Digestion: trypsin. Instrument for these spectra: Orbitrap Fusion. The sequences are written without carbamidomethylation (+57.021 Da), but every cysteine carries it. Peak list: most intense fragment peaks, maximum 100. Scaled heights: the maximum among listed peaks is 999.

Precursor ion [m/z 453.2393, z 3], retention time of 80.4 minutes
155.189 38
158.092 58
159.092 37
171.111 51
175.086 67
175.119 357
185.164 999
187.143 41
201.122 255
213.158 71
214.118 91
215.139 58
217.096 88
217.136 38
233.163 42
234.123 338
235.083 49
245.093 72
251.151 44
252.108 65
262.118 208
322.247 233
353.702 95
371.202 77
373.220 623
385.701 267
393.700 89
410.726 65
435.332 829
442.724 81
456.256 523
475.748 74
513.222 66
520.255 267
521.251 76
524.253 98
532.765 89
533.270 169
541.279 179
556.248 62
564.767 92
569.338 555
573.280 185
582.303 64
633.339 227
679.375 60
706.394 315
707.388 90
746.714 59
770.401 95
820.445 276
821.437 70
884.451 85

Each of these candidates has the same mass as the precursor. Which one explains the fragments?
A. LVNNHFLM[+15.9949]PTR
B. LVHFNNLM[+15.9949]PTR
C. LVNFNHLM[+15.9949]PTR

Answer: C (LVNFNHLM[+15.9949]PTR).

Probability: 0.99
Assignments:
158.092  y1-17
175.119  y1
185.164  a2
213.158  b2
214.118  internal-VN
234.123  internal-NF-28
245.093  internal-M[+15.9949]P
251.151  internal-HL
252.108  internal-NH
262.118  internal-NF
353.702  y6-64^2+
373.220  y3
385.701  y6^2+
410.726  b7-18^2+
442.724  y7^2+
456.256  b4-18
513.222  internal-NFNH
520.255  y4
541.279  y9-64^2+
564.767  y9-17^2+
569.338  y5-64
573.280  y9^2+
633.339  y5
770.401  y6
820.445  b7-18
821.437  b7-17